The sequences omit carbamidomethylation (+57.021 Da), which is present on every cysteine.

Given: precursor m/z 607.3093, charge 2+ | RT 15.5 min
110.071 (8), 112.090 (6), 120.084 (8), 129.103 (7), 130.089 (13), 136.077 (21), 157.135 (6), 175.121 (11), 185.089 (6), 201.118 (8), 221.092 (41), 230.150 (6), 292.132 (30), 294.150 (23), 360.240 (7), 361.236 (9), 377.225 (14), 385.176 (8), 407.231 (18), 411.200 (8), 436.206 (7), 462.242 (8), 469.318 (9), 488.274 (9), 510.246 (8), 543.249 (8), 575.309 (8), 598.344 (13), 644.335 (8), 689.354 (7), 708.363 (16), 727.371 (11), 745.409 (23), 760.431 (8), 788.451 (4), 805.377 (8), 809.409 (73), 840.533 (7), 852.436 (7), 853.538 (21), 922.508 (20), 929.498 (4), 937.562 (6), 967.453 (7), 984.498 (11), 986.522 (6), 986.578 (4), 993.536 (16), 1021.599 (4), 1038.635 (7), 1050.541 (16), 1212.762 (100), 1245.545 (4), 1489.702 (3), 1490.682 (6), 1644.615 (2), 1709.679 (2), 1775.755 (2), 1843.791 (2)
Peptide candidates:
- YGAITDSVIM(ox)K	0.99
Formula: C53H88N12O18S; Calculated mass: 1212.6060 Da; Bonds covered: 7 of 10; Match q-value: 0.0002; Residues the ladder does not order: D6-V8, M10-K11
Fragment assignments: 294.150 = y2 | 407.231 = y3 | 708.363 = y6 | 809.409 = y7 | 922.508 = y8 | 993.536 = y9 | 1050.541 = y10 | 221.092 = b2 | 292.132 = b3 | 129.103 = y1-H2O | 130.089 = y1-NH3 | 230.150 = y2-CH4SO | 745.409 = y7-CH4SO | 488.274 = y9-H2O^2+ | 136.077 = Imm-Y

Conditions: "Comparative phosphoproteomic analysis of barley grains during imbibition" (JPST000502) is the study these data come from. Recorded for this sample: organism: Hordeum vulgare; strain: Golden Promise; material: embryo; extract: phosphopeptide enrichment (HAMMOC, titania). The protease used was trypsin. Run on TripleTOF 5600.